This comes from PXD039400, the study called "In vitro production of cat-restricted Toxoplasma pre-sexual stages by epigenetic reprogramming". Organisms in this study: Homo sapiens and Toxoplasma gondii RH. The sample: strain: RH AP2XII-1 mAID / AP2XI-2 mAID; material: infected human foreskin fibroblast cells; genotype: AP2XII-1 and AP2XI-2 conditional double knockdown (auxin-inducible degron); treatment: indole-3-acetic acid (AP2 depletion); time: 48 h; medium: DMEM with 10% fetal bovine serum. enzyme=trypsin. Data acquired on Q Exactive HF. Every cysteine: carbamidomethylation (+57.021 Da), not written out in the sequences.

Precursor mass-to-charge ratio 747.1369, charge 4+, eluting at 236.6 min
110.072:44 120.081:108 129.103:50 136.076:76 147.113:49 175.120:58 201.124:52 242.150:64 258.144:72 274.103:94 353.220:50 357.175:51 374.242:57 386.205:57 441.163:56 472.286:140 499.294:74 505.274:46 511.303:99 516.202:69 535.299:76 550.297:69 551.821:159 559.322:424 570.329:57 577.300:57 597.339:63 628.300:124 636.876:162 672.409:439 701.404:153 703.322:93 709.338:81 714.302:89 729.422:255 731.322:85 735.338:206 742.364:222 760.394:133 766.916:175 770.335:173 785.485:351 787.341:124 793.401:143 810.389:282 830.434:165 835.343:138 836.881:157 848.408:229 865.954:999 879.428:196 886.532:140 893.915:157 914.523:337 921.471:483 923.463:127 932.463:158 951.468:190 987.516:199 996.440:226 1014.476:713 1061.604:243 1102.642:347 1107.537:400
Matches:
1) IASVQAEEADLQAEEEGLHLDLLHVQK [high]
Calculated mass: 2984.5091 Da
Share of listed intensity explained: 37%
Bonds covered: 11 of 26
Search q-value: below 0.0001
From protein: Uncharacterized protein (BN1205_065830, V4YWC5)
Location: 658-684
Organism: Toxoplasma gondii
Measured neutral mass: 2984.518 Da
Assignments:
110.072 44 imm H
120.081 108 unknown
129.103 50 y1-H2O
136.076 76 unknown
147.113 49 y1
175.120 58 unknown
201.124 52 unknown
242.150 64 unknown
258.144 72 y2-NH3
274.103 94 unknown
353.220 50 b4-H2O
357.175 51 internal-DLQ
374.242 57 y3
386.205 57 internal-ASVQ
441.163 56 unknown
472.286 140 unknown
499.294 74 b5
505.274 46 unknown
511.303 99 y4
516.202 69 unknown
535.299 76 unknown
550.297 69 unknown
551.821 159 y9^2+
559.322 424 unknown
570.329 57 b6
577.300 57 unknown
597.339 63 unknown
628.300 124 unknown
636.876 162 y11^2+
672.409 439 unknown
701.404 153 y12^2+
703.322 93 unknown
709.338 81 unknown
714.302 89 unknown
729.422 255 unknown
731.322 85 unknown
735.338 206 unknown
742.364 222 unknown
760.394 133 unknown
766.916 175 unknown
770.335 173 unknown
785.485 351 unknown
787.341 124 unknown
793.401 143 unknown
810.389 282 b8-H2O
830.434 165 y14^2+
835.343 138 unknown
836.881 157 unknown
848.408 229 unknown
865.954 999 y15^2+
879.428 196 unknown
886.532 140 unknown
893.915 157 unknown
914.523 337 unknown
921.471 483 y16-NH3^2+
923.463 127 unknown
932.463 158 unknown
951.468 190 unknown
987.516 199 unknown
996.440 226 unknown
1014.476 713 b10
1061.604 243 unknown
1102.642 347 y9
1107.537 400 unknown